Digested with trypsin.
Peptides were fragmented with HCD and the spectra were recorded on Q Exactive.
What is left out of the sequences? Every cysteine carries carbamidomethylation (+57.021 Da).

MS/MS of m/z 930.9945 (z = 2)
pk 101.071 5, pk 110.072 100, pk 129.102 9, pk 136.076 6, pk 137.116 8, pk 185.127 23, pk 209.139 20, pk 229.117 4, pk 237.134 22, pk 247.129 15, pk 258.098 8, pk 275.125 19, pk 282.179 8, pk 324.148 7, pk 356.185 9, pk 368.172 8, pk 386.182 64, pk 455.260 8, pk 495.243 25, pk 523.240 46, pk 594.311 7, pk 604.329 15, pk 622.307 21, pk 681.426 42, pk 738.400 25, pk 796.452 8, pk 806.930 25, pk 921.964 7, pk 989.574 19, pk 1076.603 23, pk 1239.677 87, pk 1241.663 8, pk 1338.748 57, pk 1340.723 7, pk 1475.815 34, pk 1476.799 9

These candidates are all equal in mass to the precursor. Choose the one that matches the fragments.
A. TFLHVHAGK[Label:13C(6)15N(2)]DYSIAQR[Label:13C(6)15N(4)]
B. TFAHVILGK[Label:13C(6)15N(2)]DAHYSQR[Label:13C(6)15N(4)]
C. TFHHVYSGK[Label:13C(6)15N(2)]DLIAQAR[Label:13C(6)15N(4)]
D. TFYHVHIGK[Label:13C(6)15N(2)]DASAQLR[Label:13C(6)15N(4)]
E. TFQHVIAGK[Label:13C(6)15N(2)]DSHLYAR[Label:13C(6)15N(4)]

Choice C, TFHHVYSGK[Label:13C(6)15N(2)]DLIAQAR[Label:13C(6)15N(4)]. The b and y ions that match come to 2 for A, 2 for B, 14 for C, 3 for D and 2 for E.

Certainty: very high, 99%
What each peak is:
y1: 185.127
y4: 455.260
y6: 681.426
y7: 796.452
y9: 989.574
y10: 1076.603
y11: 1239.677
y12: 1338.748
y13: 1475.815
y13²⁺: 738.400
y14²⁺: 806.930
b3: 386.182
b4: 523.240
b5: 622.307
b3-H2O: 368.172
a4: 495.243
a5: 594.311
internal-HV-CO: 209.139
internal-DL: 229.117
internal-HV: 237.134
internal-HH-CO: 247.129
internal-HH: 275.125
imm. Q: 101.071
imm. H: 110.072
imm. Y: 136.076